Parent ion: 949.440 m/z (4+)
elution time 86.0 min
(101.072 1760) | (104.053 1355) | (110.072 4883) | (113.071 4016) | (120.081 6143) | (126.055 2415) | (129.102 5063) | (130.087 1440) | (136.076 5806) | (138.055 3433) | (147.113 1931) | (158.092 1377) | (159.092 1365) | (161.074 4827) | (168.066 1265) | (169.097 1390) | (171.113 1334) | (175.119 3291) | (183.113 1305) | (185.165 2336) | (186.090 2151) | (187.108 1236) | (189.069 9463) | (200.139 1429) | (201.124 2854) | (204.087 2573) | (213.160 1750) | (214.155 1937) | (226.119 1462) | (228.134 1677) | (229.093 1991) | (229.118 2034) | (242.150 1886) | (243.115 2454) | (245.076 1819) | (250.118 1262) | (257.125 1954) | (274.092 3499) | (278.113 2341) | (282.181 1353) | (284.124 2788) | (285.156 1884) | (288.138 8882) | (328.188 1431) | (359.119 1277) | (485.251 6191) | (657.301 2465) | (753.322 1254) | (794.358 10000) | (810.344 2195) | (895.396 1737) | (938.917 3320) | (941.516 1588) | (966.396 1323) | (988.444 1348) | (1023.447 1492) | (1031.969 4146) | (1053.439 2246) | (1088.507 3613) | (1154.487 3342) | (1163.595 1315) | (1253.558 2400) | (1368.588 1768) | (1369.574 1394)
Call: GMVLDENYN[Deamidated]NLANAVISVSGINHDVTSGDHGDYFR (doubtful); alternatively GMVLDENYNN[Deamidated]LANAVISVSGINHDVTSGDHGDYFR (doubtful); alternatively GMVLDENYNNLAN[Deamidated]AVISVSGINHDVTSGDHGDYFR (doubtful); alternatively GMVLDEN[Deamidated]YNNLANAVISVSGINHDVTSGDHGDYFR (doubtful)
The peaks do not settle the modification site.
Annotation (best match):
* 104.05 = immonium M
* 110.07 = immonium H
* 120.08 = immonium F
* 136.08 = immonium Y
* 158.09 = y1-NH3+
* 161.07 = a2+
* 169.10 = SV-H2O internal
* 171.11 = AV internal
* 175.12 = y1+
* 183.11 = IS-H2O internal
* 185.17 = VL-CO internal
* 187.11 = SV internal
* 189.07 = b2+
* 200.14 = NL-CO internal
* 201.12 = IS internal
* 213.16 = VL internal
* 228.13 = NL internal
* 229.12 = LD internal
* 245.08 = DE internal
* 250.12 = NY-CO internal
* 257.13 = ANA internal
* 278.11 = NY internal
* 285.16 = NAV internal
* 288.14 = b3+
* 328.19 = VLD internal
* 359.12 = DEN internal
* 485.25 = y3+
* 657.30 = y5+
* 753.32 = y13++
* 794.36 = y6+
* 810.34 = y14++
* 895.40 = y16++
* 938.92 = y17++
* 966.40 = y8+
* 988.44 = y18++
* 1023.45 = y19-NH3++
* 1031.97 = y19++
* 1053.44 = y9+
* 1088.51 = y20++
* 1154.49 = y10+
* 1253.56 = y11+
* 1368.59 = y12+

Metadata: The sample analysed here came from Homo sapiens. Experimental condition: material: peripheral blood mononuclear cell culture supernatant; treatment: untreated control; extract: secreted proteins; method: Q Exactive shotgun proteomics. Cleaved with trypsin. The data were collected using HCD fragmentation.